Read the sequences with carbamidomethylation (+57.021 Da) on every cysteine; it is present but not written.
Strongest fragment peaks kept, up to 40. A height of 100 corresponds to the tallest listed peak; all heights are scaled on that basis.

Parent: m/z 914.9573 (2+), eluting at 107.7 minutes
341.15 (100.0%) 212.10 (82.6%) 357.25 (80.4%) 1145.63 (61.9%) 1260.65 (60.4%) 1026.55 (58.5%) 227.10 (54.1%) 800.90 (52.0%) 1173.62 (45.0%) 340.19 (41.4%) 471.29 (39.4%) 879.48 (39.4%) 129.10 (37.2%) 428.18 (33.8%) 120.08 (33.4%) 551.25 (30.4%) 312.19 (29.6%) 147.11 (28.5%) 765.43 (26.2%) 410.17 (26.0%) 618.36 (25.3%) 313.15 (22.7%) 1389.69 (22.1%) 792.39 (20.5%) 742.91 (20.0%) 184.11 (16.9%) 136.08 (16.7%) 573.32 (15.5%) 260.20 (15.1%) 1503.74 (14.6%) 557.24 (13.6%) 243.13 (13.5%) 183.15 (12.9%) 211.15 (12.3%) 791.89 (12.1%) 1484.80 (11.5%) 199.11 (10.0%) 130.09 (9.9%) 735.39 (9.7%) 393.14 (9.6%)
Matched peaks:
147.11: y1 +K
260.20: y2 +L
357.25: y3 +P
471.29: y4 +N
618.36: y5 +F
765.43: y6 +F
879.48: y7 +N
1026.55: y8 +F
1173.62: y9 +F
1260.65: y10 +S
1389.69: y11 +E
1503.74: y12 +N
800.90: y13++ +P
129.10: y1-H2O
130.09: y1-NH3
791.89: y13-H2O++
792.39: y13-NH3++
551.25: b5-NH3
183.15: PL-CO internal
184.11: PN-CO internal
211.15: PL internal
212.10: PN internal
341.15: PNE internal
428.18: PNES internal
120.08: F immonium
Proposed sequence: QVPNESFFNFFNPLK with an M+1 precursor (good)
Formula: C88H122N20O23 | Theoretical neutral mass: 1826.8992 Da | Cleavages seen: 13 of 14 | Source protein: Nucleosome assembly protein 1-like 4 (NAP1L4, Q99733) | Residues: 283-297

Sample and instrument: Species: Homo sapiens. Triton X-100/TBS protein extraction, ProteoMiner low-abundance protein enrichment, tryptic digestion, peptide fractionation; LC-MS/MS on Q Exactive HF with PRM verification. Recorded for this sample: material: bladder tissue; method: LC-MS/MS, Q Exactive HF. Proteins were proteolysed with trypsin. Dissociation method: HCD.